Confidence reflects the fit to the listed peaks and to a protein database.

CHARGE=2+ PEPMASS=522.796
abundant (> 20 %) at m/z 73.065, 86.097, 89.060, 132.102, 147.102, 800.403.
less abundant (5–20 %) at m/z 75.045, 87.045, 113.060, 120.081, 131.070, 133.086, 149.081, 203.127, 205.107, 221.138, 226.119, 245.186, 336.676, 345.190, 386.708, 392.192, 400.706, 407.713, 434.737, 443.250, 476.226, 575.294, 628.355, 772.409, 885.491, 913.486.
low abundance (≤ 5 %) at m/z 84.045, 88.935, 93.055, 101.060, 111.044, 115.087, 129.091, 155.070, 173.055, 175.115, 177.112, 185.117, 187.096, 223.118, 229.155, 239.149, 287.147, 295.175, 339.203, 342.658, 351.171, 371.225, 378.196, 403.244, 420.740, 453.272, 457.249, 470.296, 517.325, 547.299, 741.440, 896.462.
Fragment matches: 132.102 is y1 +L, 245.186 is y2 +I, 470.296 is y4 +PQ, 173.055 is b2 +GD, 476.226 is b4 +FR, 575.294 is b5 +V, 336.676 is b6(2+) +P, 800.403 is b7 +Q, 400.706 is b7(2+), 913.486 is b8 +I, 457.249 is b8(2+), 453.272 is y4-NH3, 392.192 is b7-NH3(2+), 896.462 is b8-NH3, 547.299 is a5, 772.409 is a7, 885.491 is a8, 226.119 is internal-PQ, 339.203 is internal-PQI, 403.244 is internal-FRV, 84.045 is Imm-Q-NH3, 86.097 is Imm-L/I, 120.081 is Imm-F
Peptide call: GDFRVPQIL (confident)
PTMs: none
Formula: C48H77N13O13
Calculated monoisotopic mass: 1043.5764 Da
Explained intensity: 47%
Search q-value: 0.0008
From protein: Lathosterol oxidase (SC5D, O75845)
Location: 211-219
Organism: Homo sapiens
Precursor neutral mass: 1043.577 Da
Stretches of unproven order: G1-D2, F3-R4

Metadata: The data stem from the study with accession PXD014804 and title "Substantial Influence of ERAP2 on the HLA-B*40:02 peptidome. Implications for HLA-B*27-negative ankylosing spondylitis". Taxonomy: Homo sapiens. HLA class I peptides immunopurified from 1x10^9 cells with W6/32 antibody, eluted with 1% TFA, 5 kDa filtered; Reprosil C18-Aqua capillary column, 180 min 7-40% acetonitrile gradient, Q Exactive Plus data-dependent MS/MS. Sample conditions: strain: HMy2.C1R transfected with HLA-B*40:02; material: B lymphoblastoid cells; extract: HLA class I-bound peptides (W6/32 immunoaffinity, acid elution). These are peptides measured without any protease digest. Fragmentation by HCD.